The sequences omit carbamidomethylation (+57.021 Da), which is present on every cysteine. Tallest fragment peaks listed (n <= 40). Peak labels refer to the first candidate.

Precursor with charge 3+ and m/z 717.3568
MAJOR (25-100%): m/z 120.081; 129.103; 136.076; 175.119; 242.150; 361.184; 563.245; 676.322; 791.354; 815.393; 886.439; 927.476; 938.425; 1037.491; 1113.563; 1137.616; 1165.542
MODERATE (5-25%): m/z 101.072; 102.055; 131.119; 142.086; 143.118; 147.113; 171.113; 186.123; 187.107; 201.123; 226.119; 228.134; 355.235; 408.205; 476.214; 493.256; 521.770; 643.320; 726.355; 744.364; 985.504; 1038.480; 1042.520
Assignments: 242.150 [AAV internal], 886.439 [b10], 938.425 [y8], 361.184 [y3], 175.119 [y1], 120.081 [imm(F)], 791.354 [y7], 563.245 [y5], 1113.563 [b13], 676.322 [y6], 815.393 [b9], 1165.542 [y11], 1037.491 [y9], 985.504 [b11], 476.214 [y4], 228.134 [AVG internal], 1042.520 [b12], 493.256 [b11^2], 521.770 [b12^2], 143.118 [AV-CO internal], 171.113 [AV internal], 408.205 [b9^2], 201.123 [IS internal], 744.364 [b8], 643.320 [b7], 726.355 [b8-H2O]
Rank 1: RGTGGVDTAAVGAVFDISN(+0.98)ADR - 99%
Mods: deamidation on N19; Molecular formula: C89H144N28O34; Theoretical neutral mass: 2149.0400 Da; Precursor error: +4.0 ppm; Intensity explained: 76%; Measured neutral mass: 2149.049 Da; Order not shown by the fragments: R1-D7, A20-D21

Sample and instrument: This one is from Mus musculus. Conditions of this sample: material: back skin; extract: enzymatic decellularization (phospholipase A2). Digestion protease: trypsin. What were the spectra measured on? Q Exactive HF.